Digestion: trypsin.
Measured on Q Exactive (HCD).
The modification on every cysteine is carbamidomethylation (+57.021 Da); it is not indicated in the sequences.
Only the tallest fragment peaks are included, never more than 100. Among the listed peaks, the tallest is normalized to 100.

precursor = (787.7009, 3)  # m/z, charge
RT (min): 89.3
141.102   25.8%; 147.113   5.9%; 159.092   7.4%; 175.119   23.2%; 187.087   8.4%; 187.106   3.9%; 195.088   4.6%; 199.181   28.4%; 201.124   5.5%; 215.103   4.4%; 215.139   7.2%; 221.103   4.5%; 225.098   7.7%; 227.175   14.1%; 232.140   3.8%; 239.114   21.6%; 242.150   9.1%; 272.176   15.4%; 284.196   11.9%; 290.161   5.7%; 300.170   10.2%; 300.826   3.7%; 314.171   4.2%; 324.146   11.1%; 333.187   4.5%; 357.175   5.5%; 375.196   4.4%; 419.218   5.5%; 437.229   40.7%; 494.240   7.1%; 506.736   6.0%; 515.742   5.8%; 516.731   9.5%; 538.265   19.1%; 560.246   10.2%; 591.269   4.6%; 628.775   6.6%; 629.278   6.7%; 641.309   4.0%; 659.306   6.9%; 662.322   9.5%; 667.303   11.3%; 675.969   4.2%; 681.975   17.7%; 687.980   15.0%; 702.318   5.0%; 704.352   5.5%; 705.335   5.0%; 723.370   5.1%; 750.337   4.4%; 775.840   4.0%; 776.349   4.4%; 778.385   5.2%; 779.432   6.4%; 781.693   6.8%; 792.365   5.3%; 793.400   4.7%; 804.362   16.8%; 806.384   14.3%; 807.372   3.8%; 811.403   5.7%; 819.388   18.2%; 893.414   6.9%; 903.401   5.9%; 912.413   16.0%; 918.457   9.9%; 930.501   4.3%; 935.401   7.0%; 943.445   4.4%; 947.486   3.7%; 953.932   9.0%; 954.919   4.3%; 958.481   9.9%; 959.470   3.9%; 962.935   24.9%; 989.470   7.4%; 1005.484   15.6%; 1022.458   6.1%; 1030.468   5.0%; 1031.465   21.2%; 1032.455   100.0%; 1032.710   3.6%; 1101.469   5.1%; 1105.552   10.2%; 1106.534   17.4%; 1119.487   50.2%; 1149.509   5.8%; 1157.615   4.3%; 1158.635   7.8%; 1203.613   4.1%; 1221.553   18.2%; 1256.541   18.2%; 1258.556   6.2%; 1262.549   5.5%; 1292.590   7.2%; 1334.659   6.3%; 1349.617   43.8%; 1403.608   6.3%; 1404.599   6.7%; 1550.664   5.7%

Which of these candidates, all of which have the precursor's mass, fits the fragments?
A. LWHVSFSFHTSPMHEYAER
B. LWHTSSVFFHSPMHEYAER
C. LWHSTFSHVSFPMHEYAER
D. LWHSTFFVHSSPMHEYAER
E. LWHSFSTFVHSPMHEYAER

B.

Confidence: high, 99%
Peak annotations:
imm W 159.092
y1+ 175.119
int SV 187.106
int HT-H2O 221.103
int HS 225.098
int HT 239.114
a2+ 272.176
b2+ 300.170
int WH 324.146
y3+ 375.196
b3-H2O+ 419.218
b3+ 437.229
y8++ 516.731
y4+ 538.265
y9++ 560.246
y10++ 628.775
y10++ isotope 629.278
y5+ 667.303
y17+++ 687.980
y11++ 702.318
y12++ 775.840
y12++ isotope 776.349
prec-H2O+++ 781.693
b7-H2O+ 793.400
y6+ 804.362
b7+ 811.403
b15-H2O++ 903.401
b15++ 912.413
y7+ 935.401
y16-H2O++ 953.932
b8+ 958.481
y16++ 962.935
y17-H2O++ 1022.458
y17++ 1031.465
y8+ 1032.455
y9-H2O+ 1101.469
b9+ 1105.552
y9+ 1119.487
y10+ 1256.541
y11+ 1403.608
y12+ 1550.664
Likely co-fragmented peptide: ILGADTSVDLEETGR, 2+, precursor 788.40. Ions: b2+ 227.175, y2+ 232.140, b3+ 284.196, y3+ 333.187, y5+ 591.269, y6+ 704.352, y7+ 819.388, y8+ 918.457, y9+ 1005.484, y10+ 1106.534, y11+ 1221.553, y12+ 1292.590, y13+ 1349.617